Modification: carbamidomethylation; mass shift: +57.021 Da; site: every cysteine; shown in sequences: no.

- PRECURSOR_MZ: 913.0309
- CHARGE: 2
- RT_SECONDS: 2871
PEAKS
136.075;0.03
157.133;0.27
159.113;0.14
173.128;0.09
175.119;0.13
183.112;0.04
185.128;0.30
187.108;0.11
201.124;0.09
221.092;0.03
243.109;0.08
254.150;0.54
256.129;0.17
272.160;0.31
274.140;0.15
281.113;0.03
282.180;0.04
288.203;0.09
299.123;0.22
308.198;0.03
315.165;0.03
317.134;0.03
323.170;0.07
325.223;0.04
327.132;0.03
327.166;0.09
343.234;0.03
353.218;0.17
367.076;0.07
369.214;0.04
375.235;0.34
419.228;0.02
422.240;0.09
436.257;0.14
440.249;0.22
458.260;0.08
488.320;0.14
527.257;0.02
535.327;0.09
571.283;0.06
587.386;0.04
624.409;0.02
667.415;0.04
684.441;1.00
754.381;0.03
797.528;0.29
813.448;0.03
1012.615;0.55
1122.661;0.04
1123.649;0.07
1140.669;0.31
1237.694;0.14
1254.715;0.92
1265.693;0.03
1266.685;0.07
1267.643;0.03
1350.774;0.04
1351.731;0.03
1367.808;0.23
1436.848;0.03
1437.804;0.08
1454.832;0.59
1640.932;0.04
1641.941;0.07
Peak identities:
157.133 a2
159.113 int(SV-CO)
173.128 int(IS-CO)
175.119 y1
183.112 int(IS-H2O)
185.128 b2
187.108 int(SV)
201.124 int(IS)
243.109 int(NQ)
254.150 b3-H2O
256.129 int(SVS-H2O)
272.160 b3
274.140 int(SVS)
288.203 y2
315.165 int(SIN)
353.218 b4-H2O
375.235 y3
440.249 b5-H2O
458.260 b5
488.320 y4
587.386 y5
667.415 y6-NH3
684.441 y6
797.528 y7
813.448 b8
1012.615 y9
1122.661 y10-H2O
1123.649 y10-NH3
1140.669 y10
1237.694 y11-NH3
1254.715 y11
1350.774 y12-NH3
1367.808 y12
1437.804 y13-NH3
1454.832 y13
1640.932 y15
1641.941 y15 iso1
Possible sequences:
  AISVSINQTNLPVLSLR 99%
Chemical formula: C80H141N23O25
Monoisotopic mass: 1824.0469 Da
Mass error: +0.2 ppm
Explained intensity: 85%
Bonds covered: 14 of 16
Order taken from the database: A1-I2, T9-N10

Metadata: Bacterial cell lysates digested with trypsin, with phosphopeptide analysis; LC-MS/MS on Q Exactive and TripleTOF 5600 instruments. Conditions of this sample: organism: Helicobacter pylori. Cleavage enzyme: trypsin.